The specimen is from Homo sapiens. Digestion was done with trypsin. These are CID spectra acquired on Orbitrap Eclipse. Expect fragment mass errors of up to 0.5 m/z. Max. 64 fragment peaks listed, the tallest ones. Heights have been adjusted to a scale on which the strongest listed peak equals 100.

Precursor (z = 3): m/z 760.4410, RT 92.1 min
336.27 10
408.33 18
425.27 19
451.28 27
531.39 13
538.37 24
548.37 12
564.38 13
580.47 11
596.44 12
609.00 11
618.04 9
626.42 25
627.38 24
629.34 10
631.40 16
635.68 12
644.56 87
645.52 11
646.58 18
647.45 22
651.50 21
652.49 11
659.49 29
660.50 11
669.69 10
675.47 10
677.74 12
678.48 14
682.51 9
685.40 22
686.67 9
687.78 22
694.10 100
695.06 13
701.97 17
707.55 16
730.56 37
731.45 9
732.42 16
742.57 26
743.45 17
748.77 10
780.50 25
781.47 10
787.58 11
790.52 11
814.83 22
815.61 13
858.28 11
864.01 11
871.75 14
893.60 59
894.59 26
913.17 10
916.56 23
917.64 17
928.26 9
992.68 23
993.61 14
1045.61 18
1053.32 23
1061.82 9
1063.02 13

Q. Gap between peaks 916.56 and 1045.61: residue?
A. For a gap of 129.05, the match is glutamate (E), with residue mass 129.04.

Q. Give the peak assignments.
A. 425.27 y3 | 531.39 b2 | 538.37 y4 | 580.47 b8++ | 618.04 y10++ | 644.56 b9++ | 651.50 y5 | 652.49 y5 isotope | 659.49 b3 | 660.50 b3 isotope | 682.51 y11++ | 694.10 b10++ | 730.56 b4 | 731.45 b4 isotope | 780.50 y6 | 781.47 y6 isotope | 787.58 b5 | 871.75 b13++ | 893.60 y7 | 894.59 y7 isotope | 916.56 b6 | 917.64 b6 isotope | 928.26 b14++ | 992.68 y8 | 993.61 y8 isotope | 1045.61 b7 | 1053.32 b16++

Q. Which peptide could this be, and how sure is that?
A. [+304.2071]-LLQAGEENQVLELLIHR
Match confidence: almost certain, 99%
Competing matches: none

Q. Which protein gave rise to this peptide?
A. Mediator of RNA polymerase II transcription subunit 4 (MED4, Q9NPJ6), residues 56 to 72.

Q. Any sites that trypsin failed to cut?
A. No site was missed.